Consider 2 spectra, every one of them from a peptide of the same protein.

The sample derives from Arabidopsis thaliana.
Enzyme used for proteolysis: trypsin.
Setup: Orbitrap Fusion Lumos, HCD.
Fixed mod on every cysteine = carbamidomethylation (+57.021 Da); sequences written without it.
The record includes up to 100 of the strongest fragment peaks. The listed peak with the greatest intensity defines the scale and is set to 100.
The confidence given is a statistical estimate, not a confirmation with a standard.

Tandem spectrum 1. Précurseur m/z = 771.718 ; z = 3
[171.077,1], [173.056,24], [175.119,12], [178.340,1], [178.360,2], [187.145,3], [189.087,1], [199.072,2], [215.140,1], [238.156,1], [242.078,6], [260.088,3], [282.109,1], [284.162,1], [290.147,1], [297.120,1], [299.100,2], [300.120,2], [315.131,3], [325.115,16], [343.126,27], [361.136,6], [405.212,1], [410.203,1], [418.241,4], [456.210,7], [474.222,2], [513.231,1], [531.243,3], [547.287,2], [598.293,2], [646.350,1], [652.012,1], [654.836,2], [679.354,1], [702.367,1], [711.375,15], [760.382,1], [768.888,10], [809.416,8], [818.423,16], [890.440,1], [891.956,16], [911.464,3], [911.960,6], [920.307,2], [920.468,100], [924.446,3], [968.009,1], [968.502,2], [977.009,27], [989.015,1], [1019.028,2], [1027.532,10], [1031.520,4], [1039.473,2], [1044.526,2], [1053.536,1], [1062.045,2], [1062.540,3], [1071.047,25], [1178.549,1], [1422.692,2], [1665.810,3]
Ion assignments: int(ST-H2O) 171.077 | b1 173.056 | y1 175.119 | int(TL-CO) 187.145 | int(ST) 189.087 | int(TL) 215.140 | b2-H2O 242.078 | b2 260.088 | y2 290.147 | b3-H2O 343.126 | b3 361.136 | y6²⁺ 405.212 | y3 418.241 | b4-H2O 456.210 | b4 474.222 | b5-H2O 513.231 | b5 531.243 | y4 547.287 | y9²⁺ 598.293 | y5 646.350 | y10²⁺ 654.836 | y11-H2O²⁺ 702.367 | y11²⁺ 711.375 | y12-NH3²⁺ 760.382 | y12²⁺ 768.888 | y6 809.416 | y13²⁺ 818.423 | y14²⁺ 891.956 | y15-H2O²⁺ 911.464 | y15-NH3²⁺ 911.960 | y15²⁺ 920.468 | y7 924.446 | y16-H2O²⁺ 968.009 | y16-NH3²⁺ 968.502 | y16²⁺ 977.009 | y17-NH3²⁺ 1019.028 | y17²⁺ 1027.532 | y8 1039.473 | y18-H2O²⁺ 1062.045 | y18-NH3²⁺ 1062.540 | y18²⁺ 1071.047 | y9-NH3 1178.549
Peptide matches:
- (carb)-ESTLGFVDLLRDDYVEKDR (probable)

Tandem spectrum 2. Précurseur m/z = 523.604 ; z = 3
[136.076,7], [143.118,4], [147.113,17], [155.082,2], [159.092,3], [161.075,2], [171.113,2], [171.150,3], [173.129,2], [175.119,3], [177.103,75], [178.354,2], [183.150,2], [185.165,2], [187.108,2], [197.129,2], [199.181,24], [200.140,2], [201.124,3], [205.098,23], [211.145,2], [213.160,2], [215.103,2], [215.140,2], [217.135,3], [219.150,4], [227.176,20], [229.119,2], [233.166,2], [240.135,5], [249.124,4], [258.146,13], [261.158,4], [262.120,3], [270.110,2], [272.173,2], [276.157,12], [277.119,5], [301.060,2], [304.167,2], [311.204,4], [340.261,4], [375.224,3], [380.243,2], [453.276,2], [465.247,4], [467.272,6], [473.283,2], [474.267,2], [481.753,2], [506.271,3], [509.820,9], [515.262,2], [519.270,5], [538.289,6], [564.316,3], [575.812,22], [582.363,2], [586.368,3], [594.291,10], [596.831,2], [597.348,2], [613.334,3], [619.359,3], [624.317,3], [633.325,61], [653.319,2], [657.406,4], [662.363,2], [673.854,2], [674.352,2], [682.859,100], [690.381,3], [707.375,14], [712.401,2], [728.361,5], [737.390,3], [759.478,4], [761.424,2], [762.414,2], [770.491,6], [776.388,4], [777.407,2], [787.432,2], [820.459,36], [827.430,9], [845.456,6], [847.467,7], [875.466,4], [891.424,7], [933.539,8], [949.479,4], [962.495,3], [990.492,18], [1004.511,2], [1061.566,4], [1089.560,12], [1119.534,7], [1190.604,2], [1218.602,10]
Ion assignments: imm(Y) 136.076 | y1 147.113 | a2 177.103 | int(VD-CO) 187.108 | int(LL-CO) 199.181 | int(DL-CO) 201.124 | b2 205.098 | int(VD) 215.103 | int(LL) 227.176 | int(DL) 229.119 | y2-H2O 258.146 | y2 276.157 | b3 304.167 | y3 375.224 | y8²⁺ 519.270 | y4 538.289 | y9²⁺ 575.812 | y10-H2O²⁺ 624.317 | y10²⁺ 633.325 | y5 653.319 | y11-H2O²⁺ 673.854 | y11-NH3²⁺ 674.352 | y11²⁺ 682.859
Peptide matches:
- GFVDLLRDDYVEK (secure)

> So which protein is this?
Ribulose bisphosphate carboxylase large chain (rbcL, O03042).

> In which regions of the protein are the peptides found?
ESTLGFVDLLRDDYVEKDR (340-358), GFVDLLRDDYVEK (344-356).

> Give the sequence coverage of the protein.
They account for 19 of the protein's 479 residues (4%).